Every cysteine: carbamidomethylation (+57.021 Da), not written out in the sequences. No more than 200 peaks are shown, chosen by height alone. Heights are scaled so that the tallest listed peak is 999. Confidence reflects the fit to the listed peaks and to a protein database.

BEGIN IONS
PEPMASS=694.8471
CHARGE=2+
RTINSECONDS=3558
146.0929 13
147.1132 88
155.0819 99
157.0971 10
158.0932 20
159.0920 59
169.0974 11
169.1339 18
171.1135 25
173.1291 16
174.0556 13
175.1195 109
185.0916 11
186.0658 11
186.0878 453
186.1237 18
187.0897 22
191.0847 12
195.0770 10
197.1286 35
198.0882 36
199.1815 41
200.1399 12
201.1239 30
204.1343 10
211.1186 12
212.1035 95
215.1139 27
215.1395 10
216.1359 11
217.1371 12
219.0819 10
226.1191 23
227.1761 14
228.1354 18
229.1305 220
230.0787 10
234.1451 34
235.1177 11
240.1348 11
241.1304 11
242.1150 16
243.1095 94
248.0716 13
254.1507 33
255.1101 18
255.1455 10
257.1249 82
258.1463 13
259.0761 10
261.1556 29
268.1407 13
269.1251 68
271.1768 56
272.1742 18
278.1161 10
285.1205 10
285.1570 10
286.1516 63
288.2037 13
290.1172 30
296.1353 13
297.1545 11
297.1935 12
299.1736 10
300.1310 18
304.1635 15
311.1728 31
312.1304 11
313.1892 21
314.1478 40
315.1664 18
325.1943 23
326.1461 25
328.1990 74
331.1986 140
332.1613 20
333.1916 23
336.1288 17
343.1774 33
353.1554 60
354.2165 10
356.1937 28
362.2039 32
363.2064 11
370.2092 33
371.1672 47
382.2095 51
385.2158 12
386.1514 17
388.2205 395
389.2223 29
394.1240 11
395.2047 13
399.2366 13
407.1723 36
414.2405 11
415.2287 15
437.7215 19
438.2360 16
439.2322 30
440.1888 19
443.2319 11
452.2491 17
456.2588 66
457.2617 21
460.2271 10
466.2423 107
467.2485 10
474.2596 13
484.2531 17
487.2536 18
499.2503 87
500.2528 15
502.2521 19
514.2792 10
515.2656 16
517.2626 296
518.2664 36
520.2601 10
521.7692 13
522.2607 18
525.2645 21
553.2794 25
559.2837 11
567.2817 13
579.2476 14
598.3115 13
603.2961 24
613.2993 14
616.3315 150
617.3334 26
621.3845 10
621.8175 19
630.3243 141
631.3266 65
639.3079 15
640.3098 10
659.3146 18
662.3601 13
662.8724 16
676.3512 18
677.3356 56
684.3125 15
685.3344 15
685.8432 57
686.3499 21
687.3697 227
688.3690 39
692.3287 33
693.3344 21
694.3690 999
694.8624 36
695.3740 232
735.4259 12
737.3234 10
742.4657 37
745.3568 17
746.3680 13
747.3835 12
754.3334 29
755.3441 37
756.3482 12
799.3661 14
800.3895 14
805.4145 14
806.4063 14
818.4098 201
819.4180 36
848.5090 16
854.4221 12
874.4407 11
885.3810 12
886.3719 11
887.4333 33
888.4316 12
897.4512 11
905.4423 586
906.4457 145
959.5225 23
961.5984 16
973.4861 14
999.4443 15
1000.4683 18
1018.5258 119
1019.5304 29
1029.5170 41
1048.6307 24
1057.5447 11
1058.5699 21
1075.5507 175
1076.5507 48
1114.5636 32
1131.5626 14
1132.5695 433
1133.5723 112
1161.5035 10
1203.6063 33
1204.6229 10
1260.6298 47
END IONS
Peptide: GAGAGGLSMAVEGPSK
Assignment confidence: firm, 99%
Share of listed intensity explained: 57%
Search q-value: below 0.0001
Order not shown by the fragments: G1-A2
Fragment annotation: 905.44 y9; 186.09 b3; 1132.57 y12; 388.22 y4; 517.26 y5; 687.37 y7; 229.13 a4; 818.41 y8; 1075.55 y11; 616.33 y6; 906.45 y9 iso1; 331.20 y3; 1018.53 y10; 1133.57 y12 iso1; 466.24 b7-H2O; 155.08 int GP; 243.11 int GAGG; 147.11 y1; 499.25 y5-H2O; 257.12 b4; 456.26 a7; 286.15 a5; 353.16 b6-H2O; 685.84 prec-H2O++; 1076.55 y11 iso1; 1260.63 y14; 371.17 b6; 314.15 b5; 688.37 y7 iso1; 518.27 y5 iso1; 819.42 y8 iso1; 234.15 y2; 887.43 y9-H2O; 370.21 y4-H2O; 1203.61 y13; 1114.56 y12-H2O; 201.12 int LS; 290.12 int SMA; 1019.53 y10 iso1; 389.22 y4 iso1; 617.33 y6 iso1; 553.28 b8-H2O; 187.09 b3 iso1; 313.19 y3-H2O; 457.26 a7 iso1; 686.35 prec-H2O++ iso1; 158.09 a3; 621.82 y14-H2O++; 315.17 int GGLS; 228.14 int GGL; 484.25 b7; 242.12 int GPS; 173.13 int LS-CO; 684.31 b9-H2O; 500.25 y5-H2O iso1; 296.14 b5-H2O; 258.15 int GLS; 888.43 y9-H2O iso1; 854.42 b11-H2O; 191.08 int SM-CO; 216.14 y2-H2O; 240.13 int GLS-H2O; 1057.54 y11-H2O; 185.09 int PS; 157.10 int PS-CO; 219.08 int SM; 299.17 int AGGL; 467.25 b7-H2O iso1
Looks chimeric with: IGKDYDIEM(ox)NMDNYTNK [z=3] - 171.11 b2; 261.16 y2; 362.20 y3; 525.26 y4; 639.31 y5; 692.33 b6; 754.33 y6; 805.41 b7; 885.38 y7

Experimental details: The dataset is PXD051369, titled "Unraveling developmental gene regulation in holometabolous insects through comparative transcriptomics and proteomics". The sample was obtained from Bombyx mori. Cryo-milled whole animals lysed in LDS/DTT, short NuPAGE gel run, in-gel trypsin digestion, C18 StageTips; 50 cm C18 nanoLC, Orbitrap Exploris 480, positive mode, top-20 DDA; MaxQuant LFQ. Recorded for this sample: material: whole animal; time: pupa, day 3 post-pupation; stage: pupa. Protein cleavage by trypsin. Acquisition details: instrument Orbitrap Exploris 480, fragmentation HCD.